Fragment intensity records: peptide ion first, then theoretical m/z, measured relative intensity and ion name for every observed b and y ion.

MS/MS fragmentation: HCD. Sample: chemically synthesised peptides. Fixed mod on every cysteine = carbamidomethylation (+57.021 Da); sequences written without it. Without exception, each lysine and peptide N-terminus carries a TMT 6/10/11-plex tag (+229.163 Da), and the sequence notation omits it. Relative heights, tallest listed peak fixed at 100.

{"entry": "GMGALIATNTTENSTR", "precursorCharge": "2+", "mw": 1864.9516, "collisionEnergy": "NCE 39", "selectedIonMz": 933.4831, "mz_values": [175.119,276.167,287.192,363.199,418.232,475.254,477.242,546.291,606.284,659.375,707.332,772.459,808.380,843.496,922.422,944.544,1023.470,1058.587,1094.507,1207.591,1260.682,1320.675,1391.713,1448.734,1579.774], "intensity_values": [42,12,51,11,27,45,41,100,8,100,9,47,6,26,5,9,10,6,21,13,2,5,2,8,2], "assignment": ["y1","y2","b1","y3","b2","b3","y4","b4","y5","b5","y6","b6","y7","b7","y8","b8","y9","b9","y10","y11","b11","y12","y13","y14","y15"]}

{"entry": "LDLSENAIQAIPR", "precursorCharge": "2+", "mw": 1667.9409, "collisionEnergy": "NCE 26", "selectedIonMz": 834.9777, "mz_values": [175.119,272.172,343.254,385.256,456.293,458.281,571.365,584.352,658.397,697.436,768.473,787.440,882.516,901.483,972.520,1011.558,1085.604,1098.590,1211.674,1213.663,1284.700,1326.701,1397.784,1494.837], "intensity_values": [6,50,43,7,10,100,27,12,11,6,7,22,24,8,19,7,17,24,52,16,14,25,24,2], "assignment": ["y1","y2","b1","y3","y4","b2","b3","y5","b4","y6","y7","b5","y8","b6","b7","y9","b8","y10","y11","b9","b10","y12","b11","b12"]}

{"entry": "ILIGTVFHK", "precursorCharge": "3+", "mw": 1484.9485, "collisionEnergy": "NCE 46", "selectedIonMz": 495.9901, "mz_values": [257.171,330.705,343.254,376.276,456.338,513.335,569.422,626.444,660.403,727.492,759.471,826.560,917.541], "intensity_values": [47,4,73,95,100,46,35,58,14,28,2,3,1], "assignment": ["y2++","y3++","b1","y1","b2","y2","b3","b4","y3","b5","y4","b6","y6"]}

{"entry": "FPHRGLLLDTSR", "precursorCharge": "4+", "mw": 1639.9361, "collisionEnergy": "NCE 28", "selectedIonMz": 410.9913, "mz_values": [175.119,182.103,239.616,262.151,275.496,296.158,313.190,350.885,363.199,377.239,384.229,412.740,426.922,469.282,478.226,525.824,582.366,591.310,639.880], "intensity_values": [6,2,1,12,2,2,10,9,35,4,2,4,9,54,56,100,7,7,5], "assignment": ["y1","y3++","y4++","y2","b5+++","y5++","b6+++","b7+++","y3","b1","b4++","b5++","b9+++","b6++","y4","b7++","b8++","y5","b9++"]}